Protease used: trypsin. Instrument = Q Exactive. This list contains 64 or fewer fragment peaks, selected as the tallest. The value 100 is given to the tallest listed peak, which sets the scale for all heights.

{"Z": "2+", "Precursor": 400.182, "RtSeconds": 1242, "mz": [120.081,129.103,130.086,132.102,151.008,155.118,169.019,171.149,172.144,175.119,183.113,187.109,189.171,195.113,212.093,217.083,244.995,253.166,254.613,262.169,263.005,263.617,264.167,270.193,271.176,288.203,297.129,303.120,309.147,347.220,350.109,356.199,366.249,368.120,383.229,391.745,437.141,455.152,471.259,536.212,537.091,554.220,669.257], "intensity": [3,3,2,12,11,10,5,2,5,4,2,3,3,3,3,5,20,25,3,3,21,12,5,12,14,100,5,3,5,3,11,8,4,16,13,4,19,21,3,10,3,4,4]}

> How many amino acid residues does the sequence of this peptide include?
Length: 7 residues.

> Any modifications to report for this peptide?
No.

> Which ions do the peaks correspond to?
132.102 = y1 +L; 368.120 = b3 +DDH; 455.152 = b4 +S; 554.220 = b5 +V; 350.109 = b3-H2O; 437.141 = b4-H2O; 536.212 = b5-H2O

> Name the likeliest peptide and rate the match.
DDHSVNL
How sure: probable
Lower-ranked matches: n/a